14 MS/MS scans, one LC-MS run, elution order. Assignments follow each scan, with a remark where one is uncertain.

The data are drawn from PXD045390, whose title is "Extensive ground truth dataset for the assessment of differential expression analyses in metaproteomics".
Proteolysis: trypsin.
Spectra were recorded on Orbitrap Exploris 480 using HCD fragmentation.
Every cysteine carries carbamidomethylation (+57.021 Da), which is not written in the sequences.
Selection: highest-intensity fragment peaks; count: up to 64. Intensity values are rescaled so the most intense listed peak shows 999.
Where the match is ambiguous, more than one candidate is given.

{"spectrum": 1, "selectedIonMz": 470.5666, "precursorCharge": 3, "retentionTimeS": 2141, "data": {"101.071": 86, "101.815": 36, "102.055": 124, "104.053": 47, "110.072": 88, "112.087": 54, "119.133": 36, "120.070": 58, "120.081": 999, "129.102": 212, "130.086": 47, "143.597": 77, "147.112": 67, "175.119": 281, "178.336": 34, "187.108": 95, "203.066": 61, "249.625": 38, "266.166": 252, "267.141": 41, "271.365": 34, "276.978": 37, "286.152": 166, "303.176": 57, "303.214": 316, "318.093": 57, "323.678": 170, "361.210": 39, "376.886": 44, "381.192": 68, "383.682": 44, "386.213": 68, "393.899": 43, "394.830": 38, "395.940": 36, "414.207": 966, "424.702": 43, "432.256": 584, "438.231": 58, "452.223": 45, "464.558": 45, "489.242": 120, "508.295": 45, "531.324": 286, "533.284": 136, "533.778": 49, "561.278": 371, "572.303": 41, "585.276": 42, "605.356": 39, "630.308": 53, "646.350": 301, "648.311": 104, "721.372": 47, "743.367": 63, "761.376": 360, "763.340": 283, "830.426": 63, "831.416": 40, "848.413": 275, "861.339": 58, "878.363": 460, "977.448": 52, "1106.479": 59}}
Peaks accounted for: 175.119 y1 +R | 303.214 y2 +K | 432.256 y3 +E | 531.324 y4 +V | 266.166 y4++ | 646.350 y5 +D | 323.678 y5++ | 761.376 y6 +D | 381.192 y6++ | 848.413 y7 +S | 424.702 y7++ | 286.152 b2 +RE | 414.207 b3 +Q | 561.278 b4 +F | 648.311 b5 +S | 763.340 b6 +D | 878.363 b7 +D | 1106.479 b9 +VE | 143.597 y2-NH3++ | 743.367 y6-H2O | 489.242 y8-H2O++ | 630.308 b5-H2O | 861.339 b7-NH3 | 386.213 a3 | 533.284 a4 | 464.558 precursor-NH3+++ | 203.066 SD internal | 318.093 SDD internal | 101.071 imm Q | 102.055 imm E | 112.087 imm R-NH3 | 120.081 imm F
Peptide: REQFSDDVEKR selected as M+1
P(correct): 0.99
Explained intensity: 81%

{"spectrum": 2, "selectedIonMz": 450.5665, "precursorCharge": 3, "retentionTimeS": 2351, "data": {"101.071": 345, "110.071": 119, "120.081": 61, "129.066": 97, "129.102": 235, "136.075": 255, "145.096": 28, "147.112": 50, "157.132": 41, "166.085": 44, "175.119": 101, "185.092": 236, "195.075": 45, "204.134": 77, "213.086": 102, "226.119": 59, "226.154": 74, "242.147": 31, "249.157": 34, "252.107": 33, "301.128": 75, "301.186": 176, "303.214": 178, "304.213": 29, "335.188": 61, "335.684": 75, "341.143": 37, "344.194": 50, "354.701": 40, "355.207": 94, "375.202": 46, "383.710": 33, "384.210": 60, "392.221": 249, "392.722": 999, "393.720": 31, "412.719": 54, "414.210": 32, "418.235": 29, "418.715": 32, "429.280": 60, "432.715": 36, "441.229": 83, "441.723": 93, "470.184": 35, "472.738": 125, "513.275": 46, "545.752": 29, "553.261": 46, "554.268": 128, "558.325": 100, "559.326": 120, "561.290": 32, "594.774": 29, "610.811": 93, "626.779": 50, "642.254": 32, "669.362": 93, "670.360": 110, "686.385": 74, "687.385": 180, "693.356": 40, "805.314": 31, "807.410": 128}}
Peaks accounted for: 175.119 y1 +R | 303.214 y2 +K | 418.235 y3 +D | 807.410 y6 +NFQ | 472.738 y7++ +H | 554.268 y8++ +Y | 610.811 y9++ +L | 129.066 b2 +GA | 242.147 b3 +L | 545.752 y8-NH3++ | 101.071 a2 | 414.210 LYH internal | 110.071 imm H | 120.081 imm F | 136.075 imm Y
Peptide: GALYHNFQDKR selected as M+1
P(correct): 0.99
Explained intensity: 28%

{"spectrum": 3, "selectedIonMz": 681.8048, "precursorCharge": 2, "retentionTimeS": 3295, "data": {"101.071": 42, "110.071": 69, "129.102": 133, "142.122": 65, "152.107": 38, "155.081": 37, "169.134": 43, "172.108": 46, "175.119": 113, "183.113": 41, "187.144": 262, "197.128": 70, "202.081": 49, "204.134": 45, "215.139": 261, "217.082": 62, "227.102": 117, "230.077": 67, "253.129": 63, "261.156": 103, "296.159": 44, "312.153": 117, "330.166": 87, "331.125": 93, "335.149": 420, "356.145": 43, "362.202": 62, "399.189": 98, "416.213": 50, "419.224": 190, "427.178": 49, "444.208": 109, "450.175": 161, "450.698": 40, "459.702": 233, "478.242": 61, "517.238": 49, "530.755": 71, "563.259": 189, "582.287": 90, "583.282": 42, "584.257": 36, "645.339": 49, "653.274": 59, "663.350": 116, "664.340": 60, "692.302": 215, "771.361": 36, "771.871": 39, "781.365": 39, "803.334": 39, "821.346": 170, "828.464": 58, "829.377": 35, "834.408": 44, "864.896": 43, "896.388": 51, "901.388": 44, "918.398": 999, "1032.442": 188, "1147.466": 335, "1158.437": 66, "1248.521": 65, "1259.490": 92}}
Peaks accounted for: 175.119 y1 +R | 335.149 y2 +C | 450.175 y3 +D | 563.259 y4 +I | 692.302 y5 +E | 821.346 y6 +E | 918.398 y7 +P | 459.702 y7++ | 1032.442 y8 +N | 1147.466 y9 +D | 1248.521 y10 +T | 215.139 b2 +LT | 330.166 b3 +D | 444.208 b4 +N | 803.334 y6-H2O | 450.698 y7-H2O++ | 197.128 b2-H2O | 312.153 b3-H2O | 427.178 b4-NH3 | 653.274 b6-NH3 | 187.144 a2 | 416.213 a4 | 202.081 DN-CO internal | 217.082 TD internal | 227.102 PE internal | 230.077 DN internal | 331.125 TDN internal | 356.145 PEE internal | 584.257 PEEID internal
Peptide: LTDNPEEIDCR selected as M+1
P(correct): 0.99
Explained intensity: 68%

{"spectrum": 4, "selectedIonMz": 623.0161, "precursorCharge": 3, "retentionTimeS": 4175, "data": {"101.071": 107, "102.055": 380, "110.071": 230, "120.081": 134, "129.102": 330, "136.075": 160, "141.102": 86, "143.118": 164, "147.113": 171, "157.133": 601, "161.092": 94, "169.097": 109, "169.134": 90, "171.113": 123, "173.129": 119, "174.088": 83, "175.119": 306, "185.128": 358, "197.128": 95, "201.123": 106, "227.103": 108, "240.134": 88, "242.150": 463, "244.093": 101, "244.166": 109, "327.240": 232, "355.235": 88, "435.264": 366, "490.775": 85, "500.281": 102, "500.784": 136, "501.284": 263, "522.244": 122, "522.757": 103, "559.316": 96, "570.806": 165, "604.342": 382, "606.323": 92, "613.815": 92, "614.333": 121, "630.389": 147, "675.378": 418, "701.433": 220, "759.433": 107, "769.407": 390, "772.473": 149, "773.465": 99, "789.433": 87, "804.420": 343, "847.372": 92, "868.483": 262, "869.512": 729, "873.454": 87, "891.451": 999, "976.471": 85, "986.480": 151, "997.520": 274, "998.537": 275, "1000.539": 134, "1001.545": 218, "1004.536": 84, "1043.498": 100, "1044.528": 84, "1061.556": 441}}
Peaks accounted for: 175.119 y1 +R | 630.389 y5 | 701.433 y6 +A | 772.473 y7 +A | 869.512 y8 +P | 435.264 y8++ | 769.407 b7 | 868.483 b8 +V | 997.520 b9 +E | 490.775 y9-H2O++ | 240.134 PAA internal | 102.055 imm E
Peptide: KPVSIDEVEPAADIVKR selected as M+1
P(correct): 0.90
Explained intensity: 26%

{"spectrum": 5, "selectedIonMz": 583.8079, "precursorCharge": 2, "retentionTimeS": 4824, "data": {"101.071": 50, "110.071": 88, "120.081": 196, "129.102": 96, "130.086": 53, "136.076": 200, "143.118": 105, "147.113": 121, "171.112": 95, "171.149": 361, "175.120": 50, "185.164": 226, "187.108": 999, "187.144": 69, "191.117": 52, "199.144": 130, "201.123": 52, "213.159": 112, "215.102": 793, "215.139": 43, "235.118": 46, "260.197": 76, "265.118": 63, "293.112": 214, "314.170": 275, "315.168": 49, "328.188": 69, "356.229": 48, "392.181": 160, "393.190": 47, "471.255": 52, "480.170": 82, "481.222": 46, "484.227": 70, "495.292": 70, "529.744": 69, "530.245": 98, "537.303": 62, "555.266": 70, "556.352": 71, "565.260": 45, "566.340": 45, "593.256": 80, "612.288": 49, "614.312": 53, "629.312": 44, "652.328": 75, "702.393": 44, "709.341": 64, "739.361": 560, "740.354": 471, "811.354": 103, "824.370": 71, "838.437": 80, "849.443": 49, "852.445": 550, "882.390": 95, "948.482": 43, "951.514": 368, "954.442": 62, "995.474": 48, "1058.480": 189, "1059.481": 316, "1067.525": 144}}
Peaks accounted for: 147.113 y1 +K | 260.197 y2 +I | 537.303 y4 +NY | 652.328 y5 +D | 739.361 y6 +S | 852.445 y7 +L | 951.514 y8 +V | 215.102 b2 +DV | 314.170 b3 +V | 629.312 b6 +LSD | 129.102 y1-H2O | 130.086 y1-NH3 | 187.108 a2 | 171.149 VV-CO internal | 185.164 VL-CO internal | 199.144 VV internal | 201.123 LS internal | 213.159 VL internal | 480.170 SDNY internal | 136.076 imm Y
Peptide: DVVLSDNYIK selected as M+1
P(correct): 0.99
Explained intensity: 56%

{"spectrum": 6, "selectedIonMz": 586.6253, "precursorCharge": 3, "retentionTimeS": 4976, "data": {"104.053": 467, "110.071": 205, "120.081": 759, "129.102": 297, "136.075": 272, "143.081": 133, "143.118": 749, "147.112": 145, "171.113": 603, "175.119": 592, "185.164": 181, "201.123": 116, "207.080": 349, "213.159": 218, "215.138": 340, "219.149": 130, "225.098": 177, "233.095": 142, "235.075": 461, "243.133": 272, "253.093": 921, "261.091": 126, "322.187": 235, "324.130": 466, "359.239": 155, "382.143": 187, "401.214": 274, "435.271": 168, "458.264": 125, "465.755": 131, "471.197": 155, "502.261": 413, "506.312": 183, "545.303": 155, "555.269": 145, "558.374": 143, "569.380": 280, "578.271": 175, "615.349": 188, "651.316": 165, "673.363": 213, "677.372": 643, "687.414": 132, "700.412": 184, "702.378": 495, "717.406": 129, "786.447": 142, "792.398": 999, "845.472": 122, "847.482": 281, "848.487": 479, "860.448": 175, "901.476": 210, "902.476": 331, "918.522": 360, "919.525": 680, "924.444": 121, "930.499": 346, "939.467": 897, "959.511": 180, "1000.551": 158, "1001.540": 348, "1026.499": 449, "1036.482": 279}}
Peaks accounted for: 175.119 y1 +R | 401.214 y3 +PE | 502.261 y4 +T | 615.349 y5 +I | 702.378 y6 +S | 651.316 b5 | 924.444 b8 +VSS | 860.448 b8-CH4SO | 104.053 imm M | 120.081 imm F
Peptide: KFDM[Oxidation]IVSSMSITPER selected as M+1
P(correct): 0.95
Explained intensity: 18%

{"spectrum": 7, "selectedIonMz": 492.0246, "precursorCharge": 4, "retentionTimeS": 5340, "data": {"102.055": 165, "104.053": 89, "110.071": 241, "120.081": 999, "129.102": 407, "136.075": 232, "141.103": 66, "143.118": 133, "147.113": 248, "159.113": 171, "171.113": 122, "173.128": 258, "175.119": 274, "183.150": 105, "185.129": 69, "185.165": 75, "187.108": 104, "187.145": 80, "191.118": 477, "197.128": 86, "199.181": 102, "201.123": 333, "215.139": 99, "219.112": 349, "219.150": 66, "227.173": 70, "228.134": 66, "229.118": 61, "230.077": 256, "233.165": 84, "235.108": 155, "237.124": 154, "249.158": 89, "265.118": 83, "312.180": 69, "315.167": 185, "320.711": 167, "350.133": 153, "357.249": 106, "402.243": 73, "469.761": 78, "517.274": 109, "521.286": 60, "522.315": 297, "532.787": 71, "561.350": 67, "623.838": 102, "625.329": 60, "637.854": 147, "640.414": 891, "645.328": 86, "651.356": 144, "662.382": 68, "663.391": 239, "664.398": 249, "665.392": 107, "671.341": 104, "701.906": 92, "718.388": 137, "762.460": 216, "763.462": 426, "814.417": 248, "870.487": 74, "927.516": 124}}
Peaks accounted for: 175.119 y1 +R | 312.180 y2 +H | 522.315 y4 +PL | 651.356 y5 +E | 814.417 y6 +Y | 927.516 y7 +L | 532.787 y8++ +H | 637.854 y10++ +PI | 701.906 y11++ +K | 187.108 b2 +VS | 159.113 a2 | 350.133 SDF internal | 102.055 imm E | 110.071 imm H | 120.081 imm F | 136.075 imm Y
Peptide: VSDFLKPIHLYEPLHR selected as M+1
P(correct): 0.99
Explained intensity: 31%

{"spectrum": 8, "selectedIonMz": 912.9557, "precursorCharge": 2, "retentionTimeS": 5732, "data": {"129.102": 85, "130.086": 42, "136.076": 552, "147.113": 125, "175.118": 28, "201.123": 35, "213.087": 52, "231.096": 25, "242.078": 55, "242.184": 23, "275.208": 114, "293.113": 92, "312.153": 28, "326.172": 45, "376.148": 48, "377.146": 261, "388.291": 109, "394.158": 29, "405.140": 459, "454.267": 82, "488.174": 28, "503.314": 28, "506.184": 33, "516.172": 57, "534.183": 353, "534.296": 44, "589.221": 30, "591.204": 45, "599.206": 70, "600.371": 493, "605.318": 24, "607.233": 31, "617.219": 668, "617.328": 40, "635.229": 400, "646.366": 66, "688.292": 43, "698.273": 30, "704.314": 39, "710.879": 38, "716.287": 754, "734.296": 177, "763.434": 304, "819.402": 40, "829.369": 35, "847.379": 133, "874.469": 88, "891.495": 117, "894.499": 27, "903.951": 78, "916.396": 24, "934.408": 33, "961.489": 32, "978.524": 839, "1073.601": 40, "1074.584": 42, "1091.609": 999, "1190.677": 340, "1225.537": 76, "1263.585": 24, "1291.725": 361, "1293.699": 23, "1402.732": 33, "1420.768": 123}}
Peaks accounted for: 147.113 y1 +K | 275.208 y2 +K | 388.291 y3 +L | 503.314 y4 +D | 600.371 y5 +P | 763.434 y6 +Y | 891.495 y7 +Q | 978.524 y8 +S | 1091.609 y9 +L | 1190.677 y10 +V | 1291.725 y11 +T | 646.366 y11++ | 1420.768 y12 +E | 242.078 b3 +SN[Ammonia-loss]G | 405.140 b4 +Y | 534.183 b5 +E | 635.229 b6 +T | 734.296 b7 +V | 847.379 b8 +L | 934.408 b9 +S | 1225.537 b11 +QY | 129.102 y1-H2O | 130.086 y1-NH3 | 874.469 y7-NH3 | 961.489 y8-NH3 | 1073.601 y9-H2O | 1074.584 y9-NH3 | 516.172 b5-H2O | 617.219 b6-H2O | 716.287 b7-H2O | 829.369 b8-H2O | 916.396 b9-H2O | 377.146 a4 | 506.184 a5 | 607.233 a6 | 903.951 precursor-H2O++ | 201.123 TV internal | 213.087 PD internal | 231.096 ET internal | 242.184 LK internal | 293.113 YE internal | 326.172 PDL internal | 376.148 YPD internal | 394.158 YET internal | 454.267 PDLK internal | 136.076 imm Y
Peptide: SN[Ammonia-loss]GYETVLSQYPDLKK
P(correct): 0.70

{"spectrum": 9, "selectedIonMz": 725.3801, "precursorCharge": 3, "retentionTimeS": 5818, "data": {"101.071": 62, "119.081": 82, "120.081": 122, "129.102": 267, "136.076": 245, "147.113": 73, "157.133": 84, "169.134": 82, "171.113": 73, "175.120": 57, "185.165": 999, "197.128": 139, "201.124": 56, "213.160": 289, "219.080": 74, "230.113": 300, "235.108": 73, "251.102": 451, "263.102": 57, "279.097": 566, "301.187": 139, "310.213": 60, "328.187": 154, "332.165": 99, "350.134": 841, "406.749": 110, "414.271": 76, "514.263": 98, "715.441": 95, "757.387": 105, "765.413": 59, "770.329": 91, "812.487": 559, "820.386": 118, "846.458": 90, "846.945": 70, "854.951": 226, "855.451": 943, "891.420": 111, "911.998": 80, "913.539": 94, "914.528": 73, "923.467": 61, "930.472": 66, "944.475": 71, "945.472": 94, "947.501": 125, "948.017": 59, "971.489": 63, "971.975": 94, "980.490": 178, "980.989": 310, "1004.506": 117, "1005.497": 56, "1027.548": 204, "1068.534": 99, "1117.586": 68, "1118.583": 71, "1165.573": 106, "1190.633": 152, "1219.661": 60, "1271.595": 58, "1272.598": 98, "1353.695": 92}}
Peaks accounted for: 147.113 y1 +K | 301.187 y3 +GP | 414.271 y4 +I | 715.441 y7 +STL | 812.487 y8 +P | 406.749 y8++ | 913.539 y9 +T | 1190.633 y11 +YN | 1353.695 y12 +Y | 980.490 y17++ | 213.160 b2 +VI | 328.187 b3 +D | 129.102 y1-H2O | 971.489 y17-H2O++ | 971.975 y17-NH3++ | 1004.506 b18-H2O++ | 185.165 a2 | 120.081 imm F | 136.076 imm Y | 980.989 y17++ 13C
Peptide: VIDFTDKYYNTPSTLIGPK selected as M+2
P(correct): 0.99
Explained intensity: 39%

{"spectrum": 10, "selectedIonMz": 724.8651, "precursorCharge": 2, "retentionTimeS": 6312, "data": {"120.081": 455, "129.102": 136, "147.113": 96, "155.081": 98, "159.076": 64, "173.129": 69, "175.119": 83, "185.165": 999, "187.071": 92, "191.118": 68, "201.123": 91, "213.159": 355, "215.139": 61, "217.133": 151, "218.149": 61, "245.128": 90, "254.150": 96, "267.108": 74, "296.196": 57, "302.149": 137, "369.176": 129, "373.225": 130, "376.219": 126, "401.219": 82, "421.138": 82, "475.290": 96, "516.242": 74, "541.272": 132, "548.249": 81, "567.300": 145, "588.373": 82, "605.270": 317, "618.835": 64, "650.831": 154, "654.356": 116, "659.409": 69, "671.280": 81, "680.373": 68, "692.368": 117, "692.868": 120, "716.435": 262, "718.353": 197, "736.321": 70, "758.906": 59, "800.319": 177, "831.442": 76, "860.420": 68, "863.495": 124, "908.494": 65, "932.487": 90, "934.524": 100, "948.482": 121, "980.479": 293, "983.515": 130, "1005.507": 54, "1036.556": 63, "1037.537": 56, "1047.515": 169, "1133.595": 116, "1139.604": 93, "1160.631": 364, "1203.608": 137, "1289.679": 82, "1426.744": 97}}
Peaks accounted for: 175.119 y1 +R | 548.249 y4 +PEM[Oxidation] | 605.270 y5 +G | 718.353 y6 +L | 831.442 y7 +L | 932.487 y8 +T | 1047.515 y9 +D | 1203.608 y11 +GV | 650.831 y12++ +P | 245.128 b2 +FP | 302.149 b3 +G | 401.219 b4 +V | 516.242 b5 +D | 541.272 y5-CH4SO | 654.356 y6-CH4SO | 983.515 y9-CH4SO | 1139.604 y11-CH4SO | 618.835 y12-CH4SO++ | 217.133 a2 | 373.225 a4 | 692.368 precursor-CH4SO++ | 254.150 PGV internal | 369.176 PGVD internal | 120.081 imm F | 692.868 precursor-CH4SO++ 13C
Peptide: FPGVDTLLGPEM[Oxidation]R selected as M+1
P(correct): 0.99
Explained intensity: 39%

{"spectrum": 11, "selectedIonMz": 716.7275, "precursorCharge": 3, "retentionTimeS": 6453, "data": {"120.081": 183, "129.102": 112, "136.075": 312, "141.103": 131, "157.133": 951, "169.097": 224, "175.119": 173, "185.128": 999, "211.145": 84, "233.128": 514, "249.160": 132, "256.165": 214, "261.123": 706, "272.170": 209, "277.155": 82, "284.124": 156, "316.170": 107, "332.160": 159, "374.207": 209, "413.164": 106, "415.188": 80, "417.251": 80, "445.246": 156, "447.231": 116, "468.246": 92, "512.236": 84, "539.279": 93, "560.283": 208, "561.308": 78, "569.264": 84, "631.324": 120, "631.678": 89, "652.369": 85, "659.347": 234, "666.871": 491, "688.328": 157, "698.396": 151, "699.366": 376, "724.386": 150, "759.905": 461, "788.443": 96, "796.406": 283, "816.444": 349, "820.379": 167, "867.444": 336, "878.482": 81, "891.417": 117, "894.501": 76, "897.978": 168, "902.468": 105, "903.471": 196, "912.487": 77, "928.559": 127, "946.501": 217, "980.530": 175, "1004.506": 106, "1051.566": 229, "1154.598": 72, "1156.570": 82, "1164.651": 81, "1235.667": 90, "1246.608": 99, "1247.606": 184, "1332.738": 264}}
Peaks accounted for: 175.119 y1 +R | 659.347 y6 | 796.406 y7 +H | 867.444 y8 +A | 980.530 y9 +I | 1051.566 y10 +A | 1164.651 y11 +L | 1332.738 y13 +PA | 666.871 y13++ | 724.386 y14++ +D | 759.905 y15++ +A | 816.444 y16++ +I | 897.978 y17++ +Y | 946.501 y18++ +P | 185.128 b2 +AI | 256.165 b3 +A | 912.487 b9 | 157.133 a2 | 141.103 AP-CO internal | 169.097 AP internal | 233.128 PY-CO internal | 249.160 YI-CO internal | 261.123 PY internal | 277.155 YI internal | 284.124 ADP internal | 332.160 APY internal | 374.207 PYI internal | 445.246 IAPY internal | 136.075 imm Y
Peptide: AIAPYIADPALAIAHGENALR selected as M+1
P(correct): 0.50
Next best: AIAPYIADPALALAHGENALR selected as M+1 [0.50]
The sequence fits with Ile and with Leu.

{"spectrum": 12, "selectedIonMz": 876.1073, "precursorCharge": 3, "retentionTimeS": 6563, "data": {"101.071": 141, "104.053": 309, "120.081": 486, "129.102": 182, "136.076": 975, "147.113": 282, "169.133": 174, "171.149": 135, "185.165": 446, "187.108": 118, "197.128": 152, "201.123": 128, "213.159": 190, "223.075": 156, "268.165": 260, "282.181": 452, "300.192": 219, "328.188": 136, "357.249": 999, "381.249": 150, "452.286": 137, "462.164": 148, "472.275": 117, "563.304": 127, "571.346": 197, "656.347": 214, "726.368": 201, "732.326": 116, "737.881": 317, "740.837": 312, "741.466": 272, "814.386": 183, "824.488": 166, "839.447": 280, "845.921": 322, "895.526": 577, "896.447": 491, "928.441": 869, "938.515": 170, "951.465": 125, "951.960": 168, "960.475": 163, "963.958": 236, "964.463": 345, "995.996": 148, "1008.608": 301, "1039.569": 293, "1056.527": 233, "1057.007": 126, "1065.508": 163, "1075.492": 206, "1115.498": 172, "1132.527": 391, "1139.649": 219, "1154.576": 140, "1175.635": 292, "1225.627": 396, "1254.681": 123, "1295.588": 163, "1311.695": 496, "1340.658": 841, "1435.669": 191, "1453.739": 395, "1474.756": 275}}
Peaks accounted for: 928.441 y18++ | 963.958 y19++ +A | 187.108 b2 +VS | 1154.576 b23++ | 101.071 imm Q | 104.053 imm M | 964.463 y19++ 13C
Peptide: VSMPVALAPTGLTGMQHADGEMLAAR selected as M+2
P(correct): 0.55

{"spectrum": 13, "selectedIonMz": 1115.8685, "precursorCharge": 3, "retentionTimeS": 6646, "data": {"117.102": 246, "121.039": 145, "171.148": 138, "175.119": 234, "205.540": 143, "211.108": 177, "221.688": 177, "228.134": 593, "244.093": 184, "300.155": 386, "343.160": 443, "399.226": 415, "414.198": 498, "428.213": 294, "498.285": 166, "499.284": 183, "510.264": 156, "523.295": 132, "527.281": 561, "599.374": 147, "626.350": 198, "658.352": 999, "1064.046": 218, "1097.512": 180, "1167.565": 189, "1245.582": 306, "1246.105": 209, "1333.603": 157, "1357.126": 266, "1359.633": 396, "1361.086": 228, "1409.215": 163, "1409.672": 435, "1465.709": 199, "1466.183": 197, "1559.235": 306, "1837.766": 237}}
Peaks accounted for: 175.119 y1 +R | 658.352 y5 | 1837.766 y16 | 1245.582 y23++ | 1466.183 y27++ | 1559.235 y29++ +DA | 228.134 b2 +VQ | 343.160 b3 +D | 414.198 b4 +A | 527.281 b5 +L | 626.350 b6 +V | 211.108 b2-NH3 | 499.284 a5 | 244.093 QD internal | 300.155 DAL internal | 399.226 DALV internal | 428.213 QDAL internal
Peptide: VQDALVNDGVNGLIVMGTCGEN[Deamidated]NSLDPEEKR selected as M+1
P(correct): 0.40
Next best: VQDALVNDGVNGLIVMGTCGENN[Deamidated]SLDPEEKR selected as M+1 [0.35]; VQDALVNDGVN[Deamidated]GLIVMGTCGENNSLDPEEKR selected as M+1 [0.10]

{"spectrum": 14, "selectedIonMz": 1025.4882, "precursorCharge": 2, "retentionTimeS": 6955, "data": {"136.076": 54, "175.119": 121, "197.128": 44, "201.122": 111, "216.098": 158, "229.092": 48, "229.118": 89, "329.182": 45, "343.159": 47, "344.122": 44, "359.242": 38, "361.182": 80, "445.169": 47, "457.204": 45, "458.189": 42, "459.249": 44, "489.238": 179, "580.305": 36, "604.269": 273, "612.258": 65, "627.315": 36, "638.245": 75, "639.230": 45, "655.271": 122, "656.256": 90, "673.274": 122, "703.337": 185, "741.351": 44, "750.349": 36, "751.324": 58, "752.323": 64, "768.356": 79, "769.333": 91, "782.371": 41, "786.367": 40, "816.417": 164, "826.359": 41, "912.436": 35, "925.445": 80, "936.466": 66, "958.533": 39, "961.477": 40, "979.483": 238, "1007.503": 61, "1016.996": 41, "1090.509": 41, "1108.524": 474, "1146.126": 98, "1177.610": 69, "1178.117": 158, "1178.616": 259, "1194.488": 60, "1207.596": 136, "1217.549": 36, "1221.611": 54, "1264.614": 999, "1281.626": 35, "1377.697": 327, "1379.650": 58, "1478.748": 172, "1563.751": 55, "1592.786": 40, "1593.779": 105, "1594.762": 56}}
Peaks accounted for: 175.119 y1 +R | 361.182 y3 +GE | 489.238 y4 +Q | 604.269 y5 +D | 703.337 y6 +V | 816.417 y7 +L | 979.483 y8 +Y | 1108.524 y9 +E | 1207.596 y10 +V | 1264.614 y11 +G | 1377.697 y12 +I | 1478.748 y13 +T | 1592.786 y14 +N | 229.118 b2 +DL | 343.159 b3 +N | 458.189 b4 +N[Deamidated] | 673.274 b6 +NT | 786.367 b7 +I | 961.477 y8-H2O | 1090.509 y9-H2O | 655.271 b6-H2O | 656.256 b6-NH3 | 768.356 b7-H2O | 769.333 b7-NH3 | 826.359 b8-NH3 | 201.122 a2 | 216.098 NT internal | 329.182 NTI internal | 344.122 NN[Deamidated]N internal | 445.169 NN[Deamidated]NT internal | 457.204 LNN[Deamidated]N internal | 136.076 imm Y
Peptide: DLNN[Deamidated]NTIGVEYLVDQGER
P(correct): 0.75
Next best: DLNNN[Deamidated]TIGVEYLVDQGER [0.20]
Too few site-determining ions to place the modification firmly.